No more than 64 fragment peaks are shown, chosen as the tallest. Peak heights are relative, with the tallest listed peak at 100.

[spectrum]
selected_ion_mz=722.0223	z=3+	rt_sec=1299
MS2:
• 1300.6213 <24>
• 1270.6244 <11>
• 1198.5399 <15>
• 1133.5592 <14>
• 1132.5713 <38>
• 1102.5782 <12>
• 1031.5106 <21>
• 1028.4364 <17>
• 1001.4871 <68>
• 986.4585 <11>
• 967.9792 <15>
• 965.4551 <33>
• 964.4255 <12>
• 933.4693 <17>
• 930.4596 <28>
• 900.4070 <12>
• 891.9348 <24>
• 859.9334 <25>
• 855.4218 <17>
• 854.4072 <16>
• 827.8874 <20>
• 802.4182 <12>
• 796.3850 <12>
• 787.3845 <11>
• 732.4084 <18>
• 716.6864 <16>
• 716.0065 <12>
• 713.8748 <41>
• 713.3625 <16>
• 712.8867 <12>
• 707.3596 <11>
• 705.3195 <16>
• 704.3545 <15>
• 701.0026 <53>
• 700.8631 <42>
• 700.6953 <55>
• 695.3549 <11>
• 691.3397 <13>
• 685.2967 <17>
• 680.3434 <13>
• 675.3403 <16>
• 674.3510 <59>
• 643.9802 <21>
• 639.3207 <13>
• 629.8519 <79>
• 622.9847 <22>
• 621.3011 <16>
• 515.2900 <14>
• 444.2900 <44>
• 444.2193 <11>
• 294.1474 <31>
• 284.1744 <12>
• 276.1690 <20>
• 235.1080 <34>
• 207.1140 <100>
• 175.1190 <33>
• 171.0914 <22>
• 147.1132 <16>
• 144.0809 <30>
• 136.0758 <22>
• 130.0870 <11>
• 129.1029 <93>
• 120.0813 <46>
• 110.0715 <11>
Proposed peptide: SFFKEQAKGLEDVNNYM[Oxidation]K (99%)
Matched intensity: 37% | Protein: Uncharacterized protein (DEACI_2496, A0A8S0XXK7) | Organism: Acididesulfobacillus acetoxydans | Residues the ladder does not order: S1-F2, Q6-K8, G9-L10, E11-V13
Labelled peaks: 147.1132 = y1; 294.1474 = y2; 685.2967 = y5; 1028.4364 = y8; 1198.5399 = y10; 827.8874 = y14^2; 891.9348 = y15^2; 965.4551 = y16^2; 643.9802 = y16^3; 235.1080 = b2; 639.3207 = b5; 854.4072 = b15^2; 129.1029 = y1-H2O; 130.0870 = y1-NH3; 859.9334 = y15-CH4SO^2; 933.4693 = y16-CH4SO^2; 621.3011 = b5-H2O; 207.1140 = a2; 716.0065 = precursor-H2O^3; 120.0813 = imm(F); 136.0758 = imm(Y)

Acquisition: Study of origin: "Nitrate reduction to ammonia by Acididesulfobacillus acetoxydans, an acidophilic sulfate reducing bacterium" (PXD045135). Taxonomy: Acididesulfobacillus acetoxydans. Experimental condition: strain: DSM 29876; material: cells; medium: anoxic basal medium with glycerol and yeast extract; time: mid-exponential phase; treatment: sulfate as electron acceptor (20 mM sulfate). The proteins had been digested by trypsin. Instrument: Orbitrap Exploris 480, HCD.